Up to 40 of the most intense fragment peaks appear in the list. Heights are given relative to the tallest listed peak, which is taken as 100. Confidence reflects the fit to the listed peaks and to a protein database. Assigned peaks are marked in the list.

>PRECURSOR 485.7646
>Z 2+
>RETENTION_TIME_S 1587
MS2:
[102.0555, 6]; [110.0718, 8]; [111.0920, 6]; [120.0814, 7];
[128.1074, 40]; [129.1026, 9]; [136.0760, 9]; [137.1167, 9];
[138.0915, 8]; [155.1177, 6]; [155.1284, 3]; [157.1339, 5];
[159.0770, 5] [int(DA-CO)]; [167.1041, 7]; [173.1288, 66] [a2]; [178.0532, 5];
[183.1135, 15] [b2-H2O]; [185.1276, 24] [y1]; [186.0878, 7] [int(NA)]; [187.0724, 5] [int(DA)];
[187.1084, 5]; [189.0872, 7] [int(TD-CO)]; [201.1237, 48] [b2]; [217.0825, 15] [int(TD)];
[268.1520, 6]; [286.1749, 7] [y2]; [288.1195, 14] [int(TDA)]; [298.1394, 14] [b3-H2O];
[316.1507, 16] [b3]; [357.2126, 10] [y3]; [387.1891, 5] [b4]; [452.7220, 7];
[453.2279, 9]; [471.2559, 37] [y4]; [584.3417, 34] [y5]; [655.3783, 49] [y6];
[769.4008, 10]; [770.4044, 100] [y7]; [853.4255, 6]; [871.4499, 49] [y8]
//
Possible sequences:
* VTDALNATR[+10.0083] | confident, 99%
Mass error: +2.9 ppm | Share of listed intensity explained: 76% | Bonds covered: 8 of 8

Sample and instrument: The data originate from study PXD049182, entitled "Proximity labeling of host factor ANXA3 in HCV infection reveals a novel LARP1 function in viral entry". Experimental condition: organism: Homo sapiens; hepatitis C virus; strain: Huh7.5; material: cell lysate streptavidin pull-down; extract: biotinylated proteins, streptavidin enrichment, in-gel trypsin digest. The protein sample was treated with trypsin for digestion. Fragmentation: HCD; instrument: Q Exactive.